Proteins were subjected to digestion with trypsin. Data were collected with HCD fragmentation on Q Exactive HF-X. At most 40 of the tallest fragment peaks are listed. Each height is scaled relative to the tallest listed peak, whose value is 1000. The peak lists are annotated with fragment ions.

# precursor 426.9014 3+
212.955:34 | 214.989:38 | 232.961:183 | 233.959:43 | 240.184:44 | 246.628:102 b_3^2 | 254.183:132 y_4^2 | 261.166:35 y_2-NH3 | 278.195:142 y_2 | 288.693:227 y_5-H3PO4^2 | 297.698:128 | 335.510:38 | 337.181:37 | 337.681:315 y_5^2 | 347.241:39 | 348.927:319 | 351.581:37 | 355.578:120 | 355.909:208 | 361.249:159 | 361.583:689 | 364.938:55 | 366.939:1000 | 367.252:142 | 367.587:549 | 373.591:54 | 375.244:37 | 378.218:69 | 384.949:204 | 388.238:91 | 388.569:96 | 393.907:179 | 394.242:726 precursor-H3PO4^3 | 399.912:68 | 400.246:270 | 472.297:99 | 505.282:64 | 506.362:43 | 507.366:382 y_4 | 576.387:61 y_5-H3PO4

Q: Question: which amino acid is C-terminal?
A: Arginine, symbol R.

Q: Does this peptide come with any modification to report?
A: Yes, a heavy SILAC label on R1, a heavy SILAC label on R2, phosphorylation on S3, phosphorylation on S5, a SILAC label on K7 and a heavy SILAC label on R9.

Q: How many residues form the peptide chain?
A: 9 residues.

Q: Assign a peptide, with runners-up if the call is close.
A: R(+6.02)R(+6.02)S(+79.97)LS(+79.97)PK(+4.03)PR(+6.02)
Confidence in the match: 0.95

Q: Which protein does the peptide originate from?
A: Serine/threonine-protein kinase PRP4 homolog (PRP4K, Q13523), residues 352 to 360.

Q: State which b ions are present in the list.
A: b3.

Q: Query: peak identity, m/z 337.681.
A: The peak at m/z 337.681 belongs to y_5^2, i.e. the last 5 residues (SPKPR), charge 2+.